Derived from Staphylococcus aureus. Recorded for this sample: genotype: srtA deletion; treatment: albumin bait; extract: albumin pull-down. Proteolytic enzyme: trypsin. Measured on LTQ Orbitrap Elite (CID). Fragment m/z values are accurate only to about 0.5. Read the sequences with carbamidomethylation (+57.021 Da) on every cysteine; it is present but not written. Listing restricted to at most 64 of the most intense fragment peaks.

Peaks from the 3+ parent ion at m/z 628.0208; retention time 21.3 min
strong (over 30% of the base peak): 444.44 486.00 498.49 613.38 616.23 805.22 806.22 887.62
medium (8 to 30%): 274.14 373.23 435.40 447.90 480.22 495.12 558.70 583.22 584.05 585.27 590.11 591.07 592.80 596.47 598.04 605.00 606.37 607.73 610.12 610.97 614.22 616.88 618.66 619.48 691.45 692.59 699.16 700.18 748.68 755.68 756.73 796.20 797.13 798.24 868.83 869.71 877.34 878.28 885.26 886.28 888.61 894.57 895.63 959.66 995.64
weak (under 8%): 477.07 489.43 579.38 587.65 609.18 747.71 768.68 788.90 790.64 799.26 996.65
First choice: LCVLHE[Methyl]KTPVSEKVTK, leaning, 75% / LCVLHEK[Methyl]TPVSEKVTK, doubtful, 10%
Same sequence; the site is what is uncertain.
Protein: Albumin (ALB, P02769)
Marked peaks, taking the likeliest candidate: 691.45 = y6; 790.64 = y7; 887.62 = y8; 444.44 = y8 2+; 495.12 = y9 2+; 699.16 = y12 2+; 755.68 = y13 2+; 805.22 = y14 2+; 885.26 = y15 2+; 274.14 = b2; 373.23 = b3; 894.57 = b7; 447.90 = b7 2+; 995.64 = b8; 498.49 = b8 2+; 596.47 = b10 2+; 768.68 = b13 2+; 868.83 = b15 2+; 579.38 = b15 3+; 489.43 = b8-H2O 2+; 486.00 = y9-H2O 2+ or b4; 692.59 = y6 iso1; 888.61 = y8 iso1; 895.63 = b7 iso1; 996.65 = b8 iso1